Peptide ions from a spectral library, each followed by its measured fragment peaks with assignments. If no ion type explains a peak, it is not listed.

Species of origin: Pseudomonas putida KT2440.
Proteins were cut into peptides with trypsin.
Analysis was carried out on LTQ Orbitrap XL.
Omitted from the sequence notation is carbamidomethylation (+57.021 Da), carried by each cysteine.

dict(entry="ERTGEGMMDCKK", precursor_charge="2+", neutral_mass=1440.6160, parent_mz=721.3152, mz=[129.102, 130.086, 147.113, 275.207, 289.133, 435.237, 573.260, 656.789, 712.308, 761.328, 892.361, 1007.393, 1167.411, 1295.499], intensity=[100, 4, 35, 8, 15, 56, 7, 10, 98, 12, 8, 81, 25, 22], assignment=["y1-H2O", "y1-NH3", "y1", "y2", "internal-CK", "y3", "b5", "y11^2", "p-H2O^2", "b7", "b8", "b9", "b10", "b11"])
Reliability: high, 99%

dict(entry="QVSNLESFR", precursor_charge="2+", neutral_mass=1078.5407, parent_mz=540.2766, mz=[86.097, 101.071, 120.080, 175.119, 200.139, 202.081, 210.123, 211.107, 228.134, 409.219, 412.181, 531.271, 538.260, 651.348, 765.389, 852.419], intensity=[27, 3, 7, 13, 77, 14, 19, 3, 12, 48, 3, 91, 44, 20, 11, 100], assignment=["immonium L/I", "a1", "immonium F", "y1", "a2", "internal-SN", "b2-H2O", "b2-NH3", "b2", "y3", "b4-NH3", "p-H2O^2", "y4", "y5", "y6", "y7"])
Reliability: high, 99%